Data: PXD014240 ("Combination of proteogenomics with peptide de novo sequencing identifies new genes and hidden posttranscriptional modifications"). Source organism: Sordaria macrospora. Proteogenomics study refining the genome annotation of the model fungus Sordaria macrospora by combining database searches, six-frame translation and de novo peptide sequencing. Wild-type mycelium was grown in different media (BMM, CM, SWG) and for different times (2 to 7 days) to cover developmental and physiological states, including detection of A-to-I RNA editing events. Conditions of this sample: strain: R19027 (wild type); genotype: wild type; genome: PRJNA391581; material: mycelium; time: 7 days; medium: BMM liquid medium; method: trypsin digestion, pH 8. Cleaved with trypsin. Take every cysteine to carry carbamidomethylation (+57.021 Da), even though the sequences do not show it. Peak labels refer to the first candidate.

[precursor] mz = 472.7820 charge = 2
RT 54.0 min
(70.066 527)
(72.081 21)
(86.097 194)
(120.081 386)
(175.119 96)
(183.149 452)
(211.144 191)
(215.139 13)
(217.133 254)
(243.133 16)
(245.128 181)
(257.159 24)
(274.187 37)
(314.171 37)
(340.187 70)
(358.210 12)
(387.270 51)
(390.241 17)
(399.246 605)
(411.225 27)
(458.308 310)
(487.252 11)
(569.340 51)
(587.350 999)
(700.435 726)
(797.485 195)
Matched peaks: y5 587.350 | y6 700.435 | y7 2+ 399.246 | Imm-P 70.066 | PI-CO internal 183.149 | Imm-F 120.081 | y4 458.308 | a2 217.133 | y7 797.485 | Imm-L/I 86.097 | PI internal 211.144 | b2 245.128 | y1 175.119 | PIE internal 340.187 | y5-H2O 569.340 | y3 387.270 | y2 274.187 | IEA internal 314.171 | PIEA internal 411.225 | y2-NH3 257.159 | Imm-V 72.081 | y7-H2O 2+ 390.241 | IE internal 243.133 | IE-CO internal 215.139 | b3 358.210 | b4 487.252
Suggested sequence: FPIEAIVR (0.99)
Modifications: none
Elemental formula: C45H73N11O11
Theoretical neutral mass: 943.5491 Da
Precursor mass error: +0.4 ppm
Bonds covered: 7 of 7
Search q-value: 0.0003
Protein match: Phosphoribosylaminoimidazole-succinocarboxamide synthase (SMACR_02892, A0A8S8ZIL8)
Residues: 111-118
Protein's organism: Sordaria macrospora
Specificity: one end was not made by the enzyme